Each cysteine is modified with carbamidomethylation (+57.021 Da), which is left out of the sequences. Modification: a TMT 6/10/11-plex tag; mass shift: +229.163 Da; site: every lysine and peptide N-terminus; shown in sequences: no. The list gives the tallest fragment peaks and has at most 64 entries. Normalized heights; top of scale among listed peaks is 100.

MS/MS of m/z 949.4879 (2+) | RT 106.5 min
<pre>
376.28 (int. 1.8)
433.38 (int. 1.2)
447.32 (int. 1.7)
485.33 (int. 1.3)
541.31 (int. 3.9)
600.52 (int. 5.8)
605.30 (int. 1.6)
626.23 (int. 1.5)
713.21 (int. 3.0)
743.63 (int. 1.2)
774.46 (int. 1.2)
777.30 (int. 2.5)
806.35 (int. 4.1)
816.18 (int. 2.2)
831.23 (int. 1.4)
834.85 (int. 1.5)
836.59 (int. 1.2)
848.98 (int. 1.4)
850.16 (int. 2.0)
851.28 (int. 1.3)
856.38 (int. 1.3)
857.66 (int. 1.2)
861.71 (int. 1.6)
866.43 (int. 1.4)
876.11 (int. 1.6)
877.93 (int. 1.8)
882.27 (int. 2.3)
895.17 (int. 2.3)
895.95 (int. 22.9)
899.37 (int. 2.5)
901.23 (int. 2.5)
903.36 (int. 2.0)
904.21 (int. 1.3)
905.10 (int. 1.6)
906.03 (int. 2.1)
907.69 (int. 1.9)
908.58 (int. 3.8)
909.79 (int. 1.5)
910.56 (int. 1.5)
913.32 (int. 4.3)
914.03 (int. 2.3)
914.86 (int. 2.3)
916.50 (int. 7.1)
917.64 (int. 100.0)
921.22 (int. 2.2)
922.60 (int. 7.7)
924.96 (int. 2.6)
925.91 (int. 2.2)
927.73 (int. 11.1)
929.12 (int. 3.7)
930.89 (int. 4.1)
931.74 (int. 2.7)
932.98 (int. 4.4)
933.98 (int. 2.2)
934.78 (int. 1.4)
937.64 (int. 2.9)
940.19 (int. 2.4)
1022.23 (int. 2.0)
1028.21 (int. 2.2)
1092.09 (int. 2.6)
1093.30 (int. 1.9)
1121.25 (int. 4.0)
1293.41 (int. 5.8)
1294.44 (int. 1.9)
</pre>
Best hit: M[Oxidation]LDGDVTDMVEAK, probable
Matched intensity: 7%
Backbone bonds with an ion: 5 of 12
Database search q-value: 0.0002
Protein: Proprotein convertase subtilisin/kexin type 5 (PCSK5, Q92824)
Protein positions: 244-256
Taxon: Homo sapiens
Residues the ladder does not order: M1-D3, G4-D5, M9-K13
Fragment ions: 777.30 b5; 806.35 y5; 903.36 y6-H2O; 921.22 y6; 1022.23 y7; 1293.41 y10; 1294.44 y10 isotope

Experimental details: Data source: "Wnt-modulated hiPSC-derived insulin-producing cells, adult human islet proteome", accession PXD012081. The sample material stems from Homo sapiens. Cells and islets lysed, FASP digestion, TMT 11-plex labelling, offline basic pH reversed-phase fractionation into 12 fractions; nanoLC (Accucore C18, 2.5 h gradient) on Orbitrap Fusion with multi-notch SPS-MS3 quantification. Recorded for this sample: run type: fraction series; material: hiPSC-derived pancreatic endocrine cells and adult pancreatic islets (mixed in TMT pool); extract: basic pH reversed-phase peptide fraction. Digest: trypsin. Precursors were fragmented using CID; instrument: Orbitrap Fusion. Expect fragment mass errors of up to 0.5 m/z.